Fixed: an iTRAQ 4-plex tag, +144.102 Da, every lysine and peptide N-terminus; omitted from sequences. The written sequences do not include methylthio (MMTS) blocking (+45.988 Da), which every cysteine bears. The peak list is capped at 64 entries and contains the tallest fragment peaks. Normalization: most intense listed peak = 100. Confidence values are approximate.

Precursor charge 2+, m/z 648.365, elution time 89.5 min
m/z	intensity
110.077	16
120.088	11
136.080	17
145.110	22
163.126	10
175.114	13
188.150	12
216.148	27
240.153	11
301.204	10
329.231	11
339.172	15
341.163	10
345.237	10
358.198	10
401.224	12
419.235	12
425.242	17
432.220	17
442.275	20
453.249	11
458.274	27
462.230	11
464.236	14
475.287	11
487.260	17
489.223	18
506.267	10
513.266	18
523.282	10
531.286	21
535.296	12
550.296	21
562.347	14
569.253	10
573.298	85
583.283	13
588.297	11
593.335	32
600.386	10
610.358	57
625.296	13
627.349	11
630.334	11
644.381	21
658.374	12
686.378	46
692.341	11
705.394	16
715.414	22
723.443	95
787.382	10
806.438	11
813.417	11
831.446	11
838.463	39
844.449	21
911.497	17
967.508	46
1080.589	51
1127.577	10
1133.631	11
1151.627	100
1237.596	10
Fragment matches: 145.110 = intact tag; 175.114 = y1; 188.150 = a1; 216.148 = b1; 329.231 = b2; 425.242 = y4-NH3; 442.275 = y4; 458.274 = b3; 573.298 = b4; 593.335 = y6-NH3; 610.358 = y6; 686.378 = b5; 723.443 = y7; 838.463 = y8; 911.497 = b8; 967.508 = y9; 1080.589 = y10
Candidate sequences:
#1 ALEDLPAGPLR	almost certain, 99%
Chemical formula: C55[13C]3H98N15[15N]O17
Calculated monoisotopic mass: 1294.7367 Da
Intensity explained: 47%
Bonds covered: 8 of 10
Protein match: 2,3-diketo-5-methylthiopentyl-1-phosphate enolase (DN052_06060, A0A2W1K6X0)
Protein positions: 371-381
Species: Acidithiobacillus ferrooxidans
Precursor neutral mass: 1294.715 Da

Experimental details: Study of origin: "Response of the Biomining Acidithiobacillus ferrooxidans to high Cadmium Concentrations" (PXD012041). Sample origin: Acidithiobacillus ferrooxidans ATCC 53993. Recorded for this sample: strain: ATCC 53993; material: cells; itraq mix: control (114), adapted to 100 mM CdSO4 (115), 60 min shock in 75 mM CdSO4 (116). For digestion, trypsin was used. Instrument: TripleTOF 5600.